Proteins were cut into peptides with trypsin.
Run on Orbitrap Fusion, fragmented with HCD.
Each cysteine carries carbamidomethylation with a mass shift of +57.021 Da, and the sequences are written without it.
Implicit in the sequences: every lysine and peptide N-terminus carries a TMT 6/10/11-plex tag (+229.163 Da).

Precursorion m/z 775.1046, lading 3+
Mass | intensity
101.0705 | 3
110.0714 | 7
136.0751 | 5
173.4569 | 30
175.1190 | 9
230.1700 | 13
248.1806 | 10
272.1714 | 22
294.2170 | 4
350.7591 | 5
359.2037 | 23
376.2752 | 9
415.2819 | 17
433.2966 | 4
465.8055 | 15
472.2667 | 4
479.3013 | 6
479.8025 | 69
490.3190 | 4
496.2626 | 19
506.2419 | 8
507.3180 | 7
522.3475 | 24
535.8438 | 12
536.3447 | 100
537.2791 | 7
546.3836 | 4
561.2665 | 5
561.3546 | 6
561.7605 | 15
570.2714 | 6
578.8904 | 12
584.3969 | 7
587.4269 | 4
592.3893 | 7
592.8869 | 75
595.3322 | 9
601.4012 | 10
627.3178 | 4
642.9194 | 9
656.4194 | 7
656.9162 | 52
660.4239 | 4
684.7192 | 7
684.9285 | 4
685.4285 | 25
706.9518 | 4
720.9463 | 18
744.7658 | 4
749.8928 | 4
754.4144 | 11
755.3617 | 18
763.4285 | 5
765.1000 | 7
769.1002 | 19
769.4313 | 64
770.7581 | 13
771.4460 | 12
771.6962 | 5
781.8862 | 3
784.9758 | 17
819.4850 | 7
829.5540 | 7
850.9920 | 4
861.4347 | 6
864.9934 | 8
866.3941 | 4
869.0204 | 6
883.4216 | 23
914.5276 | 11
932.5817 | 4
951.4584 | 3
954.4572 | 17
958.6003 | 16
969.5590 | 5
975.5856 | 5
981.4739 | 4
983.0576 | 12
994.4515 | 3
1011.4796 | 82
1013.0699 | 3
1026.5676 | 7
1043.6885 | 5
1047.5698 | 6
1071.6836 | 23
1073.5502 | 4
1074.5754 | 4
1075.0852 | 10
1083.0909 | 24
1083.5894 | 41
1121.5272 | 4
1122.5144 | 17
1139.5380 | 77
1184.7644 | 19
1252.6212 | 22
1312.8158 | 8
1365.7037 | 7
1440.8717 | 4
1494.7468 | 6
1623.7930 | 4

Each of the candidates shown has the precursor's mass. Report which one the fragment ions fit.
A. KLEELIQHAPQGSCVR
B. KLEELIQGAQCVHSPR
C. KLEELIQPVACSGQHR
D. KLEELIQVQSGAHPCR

Option B.

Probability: 0.99
Explained peaks:
| m/z | ion |
|---|---|
| 175.12 | y1+ |
| 272.17 | y2+ |
| 359.20 | y3+ |
| 496.26 | y4+ |
| 595.33 | y5+ |
| 755.36 | y6+ |
| 883.42 | y7+ |
| 954.46 | y8+ |
| 1011.48 | y9+ |
| 506.24 | y9++ |
| 1139.54 | y10+ |
| 570.27 | y10++ |
| 1252.62 | y11+ |
| 1365.70 | y12+ |
| 1494.75 | y13+ |
| 1623.79 | y14+ |
| 587.43 | b1+ |
| 294.22 | b1++ |
| 350.76 | b2++ |
| 829.55 | b3+ |
| 415.28 | b3++ |
| 958.60 | b4+ |
| 479.80 | b4++ |
| 1071.68 | b5+ |
| 536.34 | b5++ |
| 1184.76 | b6+ |
| 592.89 | b6++ |
| 1312.82 | b7+ |
| 656.92 | b7++ |
| 685.43 | b8++ |
| 1440.87 | b9+ |
| 720.95 | b9++ |
| 784.98 | b10++ |
| 864.99 | b11++ |
| 914.53 | b12++ |
| 983.06 | b13++ |
| 1026.57 | b14++ |
| 1075.09 | b15++ |
| 866.39 | y7-NH3+ |
| 994.45 | y9-NH3+ |
| 1121.53 | y10-H2O+ |
| 1122.51 | y10-NH3+ |
| 561.27 | y10-H2O++ |
| 561.76 | y10-NH3++ |
| 1043.69 | a5+ |
| 769.10 | parent-H2O+++ |
| 769.43 | parent-NH3+++ |
| 101.07 | immonium Q |
| 110.07 | immonium H |
| 230.17 | whole tag |